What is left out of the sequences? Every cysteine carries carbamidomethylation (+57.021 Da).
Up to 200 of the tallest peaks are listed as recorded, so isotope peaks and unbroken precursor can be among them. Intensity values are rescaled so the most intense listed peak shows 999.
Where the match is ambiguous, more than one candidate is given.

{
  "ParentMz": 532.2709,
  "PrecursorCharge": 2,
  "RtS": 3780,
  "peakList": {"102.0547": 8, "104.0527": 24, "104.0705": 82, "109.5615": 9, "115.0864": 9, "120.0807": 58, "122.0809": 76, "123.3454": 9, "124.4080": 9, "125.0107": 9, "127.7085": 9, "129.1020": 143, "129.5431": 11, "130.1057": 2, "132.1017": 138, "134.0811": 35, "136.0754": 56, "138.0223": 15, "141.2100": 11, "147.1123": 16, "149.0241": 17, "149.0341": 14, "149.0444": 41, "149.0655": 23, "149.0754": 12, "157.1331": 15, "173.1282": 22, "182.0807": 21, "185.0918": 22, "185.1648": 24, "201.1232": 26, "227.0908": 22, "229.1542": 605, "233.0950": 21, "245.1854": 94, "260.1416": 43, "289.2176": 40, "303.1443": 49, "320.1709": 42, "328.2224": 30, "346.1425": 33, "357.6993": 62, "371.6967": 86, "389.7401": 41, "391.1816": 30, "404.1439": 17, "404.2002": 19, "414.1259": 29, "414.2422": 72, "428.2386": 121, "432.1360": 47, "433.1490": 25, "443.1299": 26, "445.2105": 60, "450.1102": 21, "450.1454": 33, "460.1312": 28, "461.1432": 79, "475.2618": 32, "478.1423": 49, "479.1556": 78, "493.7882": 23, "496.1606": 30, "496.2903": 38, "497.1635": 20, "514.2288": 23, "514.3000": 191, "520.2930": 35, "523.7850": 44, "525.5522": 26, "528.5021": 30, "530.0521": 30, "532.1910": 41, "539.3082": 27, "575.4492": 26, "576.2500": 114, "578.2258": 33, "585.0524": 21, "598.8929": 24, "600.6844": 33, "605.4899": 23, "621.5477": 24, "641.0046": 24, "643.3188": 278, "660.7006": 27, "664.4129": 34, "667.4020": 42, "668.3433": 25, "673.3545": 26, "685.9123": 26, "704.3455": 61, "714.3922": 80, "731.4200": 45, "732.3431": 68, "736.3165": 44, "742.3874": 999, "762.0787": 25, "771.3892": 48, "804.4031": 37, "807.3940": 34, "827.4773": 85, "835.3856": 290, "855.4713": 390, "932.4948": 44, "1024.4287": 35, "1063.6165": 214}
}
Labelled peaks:
132.1017,y1
229.1542,y2
328.2224,y3
475.2618,y4
673.3545,y6
804.4031,y7
932.4948,y8
260.1416,b2
391.1816,b3
736.3165,b6
835.3856,b7
771.3892,b7-CH4SO
807.3940,a7
346.1425,int PTM[Oxidation]
445.2105,int PTM[Oxidation]V
104.0527,imm(M)
Peptide candidates:
1. MKMPTM[Oxidation]VPL (confident, 98%)
PTMs: oxidation on M6
Mass error: -0.3 ppm
Bond coverage: 7 of 8
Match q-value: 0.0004
Protein's organism: Homo sapiens
Stretches of unproven order: P4-T5

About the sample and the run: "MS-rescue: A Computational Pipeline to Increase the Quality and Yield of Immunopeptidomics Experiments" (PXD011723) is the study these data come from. Sample species: Homo sapiens. Sample conditions: strain: Jurkat; material: cells; health: T-cell acute lymphoblastic leukemia; treatment: lysis with Triton X-100; dose: 0.113% (w/v); detergent concentration: high relative to critical micelle concentration; extract: HLA class I immunoprecipitation (W6/32); fraction: pooled odd fractions. Digestion enzyme: none used. The instrument was Orbitrap Fusion Lumos.